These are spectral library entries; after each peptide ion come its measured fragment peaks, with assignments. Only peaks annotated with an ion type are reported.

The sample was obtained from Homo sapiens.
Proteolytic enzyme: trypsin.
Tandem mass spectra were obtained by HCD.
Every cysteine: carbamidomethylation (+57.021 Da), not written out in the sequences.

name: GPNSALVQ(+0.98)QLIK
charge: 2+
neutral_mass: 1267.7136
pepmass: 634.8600
mz: [127.09, 129.10, 130.09, 147.11, 155.08, 157.13, 185.13, 185.17, 199.18, 212.10, 213.16, 227.17, 258.11, 260.20, 269.12, 281.12, 299.14, 328.16, 338.14, 356.16, 373.28, 409.18, 410.17, 470.26, 501.34, 523.25, 630.38, 729.45, 842.53, 913.57, 1000.60, 1097.62, 1114.64]
RelativeIntensity: [37, 5, 7, 11, 20, 10, 9, 8, 4, 6, 5, 6, 8, 18, 22, 5, 7, 7, 6, 11, 11, 20, 23, 9, 21, 9, 45, 75, 100, 66, 44, 10, 40]
label: ["a2", "y1-H2O", "y1-NH3", "y1", "b2", "int(AL-CO)", "int(AL)", "int(LV-CO)", "int(LI-CO)", "int(PN)", "int(LV)", "int(LI)", "int(Q(+0.98)Q)", "y2", "b3", "int(PNS-H2O)", "int(PNS)", "a4", "b4-H2O", "b4", "y3", "b5-H2O", "b5-NH3", "int(LVQ(+0.98)Q)", "y4", "b6-NH3", "y5", "y6", "y7", "y8", "y9", "y10-NH3", "y10"]
Reliability: 0.98

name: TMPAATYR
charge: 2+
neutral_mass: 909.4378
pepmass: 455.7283
mz: [136.08, 158.09, 175.12, 205.10, 226.12, 233.10, 240.14, 244.13, 321.16, 338.19, 339.68, 341.19, 422.21, 439.23, 492.26, 510.27, 563.30, 581.31, 678.36]
RelativeIntensity: [16, 5, 29, 36, 2, 7, 8, 2, 5, 5, 20, 5, 2, 12, 6, 74, 2, 78, 100]
label: ["immonium Y", "y1-NH3", "y1", "a2", "int(AAT-H2O)", "b2", "int(PAA)", "int(AAT)", "y2-NH3", "y2", "y6^2", "int(PAAT)", "y3-NH3", "y3", "y4-H2O", "y4", "y5-H2O", "y5", "y6"]
Reliability: 0.99